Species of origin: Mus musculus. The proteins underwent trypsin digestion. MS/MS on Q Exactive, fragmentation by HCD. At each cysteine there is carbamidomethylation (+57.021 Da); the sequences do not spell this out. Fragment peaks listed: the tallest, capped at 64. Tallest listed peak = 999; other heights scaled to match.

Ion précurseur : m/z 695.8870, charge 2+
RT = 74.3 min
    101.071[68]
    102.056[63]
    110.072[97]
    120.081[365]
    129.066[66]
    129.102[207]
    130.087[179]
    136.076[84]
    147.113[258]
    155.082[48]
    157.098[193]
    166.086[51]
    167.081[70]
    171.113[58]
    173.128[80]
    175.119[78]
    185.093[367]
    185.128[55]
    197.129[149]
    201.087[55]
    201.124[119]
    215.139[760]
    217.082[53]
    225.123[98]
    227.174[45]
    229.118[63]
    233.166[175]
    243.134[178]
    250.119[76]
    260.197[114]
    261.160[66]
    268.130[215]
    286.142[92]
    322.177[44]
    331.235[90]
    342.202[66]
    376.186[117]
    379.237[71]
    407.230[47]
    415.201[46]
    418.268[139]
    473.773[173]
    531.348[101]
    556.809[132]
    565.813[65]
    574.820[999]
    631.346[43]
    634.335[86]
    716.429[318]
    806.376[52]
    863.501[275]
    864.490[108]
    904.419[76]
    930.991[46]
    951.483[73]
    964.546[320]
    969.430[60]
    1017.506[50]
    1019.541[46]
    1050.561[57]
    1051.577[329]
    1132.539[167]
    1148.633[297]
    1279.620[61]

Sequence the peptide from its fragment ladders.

Precursor neutral mass is 1389.759 Da (m/z 695.8870, charge state 2+).

y series, C-terminal end first, starting from the mass of water plus a proton (19.018):
y1 147.113: +128.095 = K
y2 260.197: +113.084 = L/I
y3 331.235: +71.038 = A
y4 418.268: +87.033 = S
y5 531.348: +113.080 = L/I
y7 716.429: +185.081 = a gap, perhaps A + N, or G + Q
y8 863.501: +147.072 = F
y9 964.546: +101.045 = T
y10 1051.577: +87.031 = S
y11 1148.633: +97.056 = P
The gap from the last y ion to the whole peptide (MH+) is 242.13, which corresponds to a gap, perhaps E + L/I, or K + N

The steps fix [gap 242.13]PSTF[gap 185.081]LSALK, where a mass stands for residues that they leave open. Leu and Ile weigh the same, so both are written L.

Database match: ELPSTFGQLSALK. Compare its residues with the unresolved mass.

EL weighs 242.127, for the gap of 242.13.
GQ weighs 185.080, for the gap of 185.081.
Calculated mass 1389.750 Da; observed 1389.759 Da.

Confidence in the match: confident, 99%
Assigned peaks: 147.113 y1 +K, 260.197 y2 +L, 331.235 y3 +A, 418.268 y4 +S, 531.348 y5 +L, 716.429 y7 +GQ, 863.501 y8 +F, 964.546 y9 +T, 1051.577 y10 +S, 1148.633 y11 +P, 574.820 y11++, 243.134 b2 +EL, 129.102 y1-H2O, 130.087 y1-NH3, 473.773 y9-H2O++, 565.813 y11-H2O++, 225.123 b2-H2O, 322.177 b3-H2O, 102.056 a1, 215.139 a2, 157.098 internal-PS-CO, 167.081 internal-PS-H2O, 173.128 internal-LS-CO, 185.093 internal-PS, 185.128 internal-AL, 201.124 internal-LS, 268.130 internal-PST-H2O, 286.142 internal-PST, 101.071 imm. Q, 120.081 imm. F